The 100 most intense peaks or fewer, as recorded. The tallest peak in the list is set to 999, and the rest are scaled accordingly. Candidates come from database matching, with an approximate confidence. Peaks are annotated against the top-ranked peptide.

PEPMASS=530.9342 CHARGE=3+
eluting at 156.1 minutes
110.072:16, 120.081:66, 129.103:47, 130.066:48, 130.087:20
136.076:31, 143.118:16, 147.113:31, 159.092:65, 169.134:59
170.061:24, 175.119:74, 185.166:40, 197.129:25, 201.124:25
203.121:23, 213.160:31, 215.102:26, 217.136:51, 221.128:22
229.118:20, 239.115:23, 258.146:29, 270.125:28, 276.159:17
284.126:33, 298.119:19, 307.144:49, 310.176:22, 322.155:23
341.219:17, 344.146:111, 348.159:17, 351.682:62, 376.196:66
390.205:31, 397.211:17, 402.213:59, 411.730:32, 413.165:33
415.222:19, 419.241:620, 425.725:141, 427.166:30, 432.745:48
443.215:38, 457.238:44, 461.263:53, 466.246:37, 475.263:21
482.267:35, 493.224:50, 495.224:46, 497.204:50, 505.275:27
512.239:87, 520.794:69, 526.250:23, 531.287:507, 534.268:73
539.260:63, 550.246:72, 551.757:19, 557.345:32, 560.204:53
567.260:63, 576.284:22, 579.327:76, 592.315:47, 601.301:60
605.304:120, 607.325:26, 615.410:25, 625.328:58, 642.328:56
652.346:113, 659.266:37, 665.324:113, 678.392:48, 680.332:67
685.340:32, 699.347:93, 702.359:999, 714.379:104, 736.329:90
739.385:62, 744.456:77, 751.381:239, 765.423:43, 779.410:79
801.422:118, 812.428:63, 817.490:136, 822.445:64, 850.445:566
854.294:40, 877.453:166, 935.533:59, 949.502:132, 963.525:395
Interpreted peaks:
- 175.119: y1
- 419.241: y3
- 534.268: y4
- 605.304: y5
- 702.359: y6
- 351.682: y6^2+
- 801.422: y7
- 215.102: b2
- 344.146: b3
- 443.215: b4
- 402.213: y3-17
- 680.332: y12-17^2+
- 415.222: a4
- 284.126: internal PAD
- 348.159: internal LSM[+15.9949]
- 120.081: imm(F)
Top candidate: VDEVLSM[+15.9949]VPADPFR (prob. 99%)
PTMs: oxidation on M7
Matched intensity: 31%
Bonds covered: 9 of 13
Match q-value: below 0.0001
Taxon: Toxoplasma gondii

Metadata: Organisms in this study: Homo sapiens and Toxoplasma gondii RH. The sample: strain: RH AP2XII-1 mAID / AP2XI-2 mAID; material: infected human foreskin fibroblast cells; genotype: AP2XII-1 and AP2XI-2 conditional double knockdown (auxin-inducible degron); treatment: indole-3-acetic acid (AP2 depletion); time: 48 h; medium: DMEM with 10% fetal bovine serum. Proteins were proteolysed with trypsin. Spectra from Q Exactive HF.